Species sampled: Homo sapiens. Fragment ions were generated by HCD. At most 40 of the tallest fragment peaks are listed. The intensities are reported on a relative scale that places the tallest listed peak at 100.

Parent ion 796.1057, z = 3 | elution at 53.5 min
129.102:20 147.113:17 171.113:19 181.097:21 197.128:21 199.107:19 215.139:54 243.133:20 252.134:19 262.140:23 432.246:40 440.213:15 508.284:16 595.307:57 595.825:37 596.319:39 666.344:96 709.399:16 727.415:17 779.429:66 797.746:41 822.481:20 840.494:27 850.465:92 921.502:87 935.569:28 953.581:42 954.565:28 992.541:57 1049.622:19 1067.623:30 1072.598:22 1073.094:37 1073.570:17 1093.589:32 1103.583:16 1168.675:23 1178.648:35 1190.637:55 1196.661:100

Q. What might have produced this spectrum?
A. {"SGLN[Deamidated]VLRVINEPTAAALAYGLDK": "99%"}

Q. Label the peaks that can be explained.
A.
y1	147.113
y2	262.140
y4	432.246
y5	595.307
y6	666.344
y7	779.429
y8	850.465
y9	921.502
y10	992.541
y11	1093.589
y12	1190.637
y12^2	595.825
b8	840.494
b9	953.581
b10	1067.623
b11	1196.661
y1-18	129.102
b8-18	822.481
b9-18	935.569
b11-18	1178.648
a11	1168.675
int GL	171.113
int PT-18	181.097
int PT	199.107

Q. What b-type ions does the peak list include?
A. b8, b9, b10 and b11.

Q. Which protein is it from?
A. Stress-70 protein, mitochondrial (HSPA9, P38646), residues 212 to 234.

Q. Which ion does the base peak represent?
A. Ion b11 is the peak at m/z 1196.661: the first 11 residues (SGLNVLRVINE), charge 1+.

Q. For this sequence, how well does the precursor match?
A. Using the theoretical m/z of 796.1041, one obtains an error of +2.0 ppm.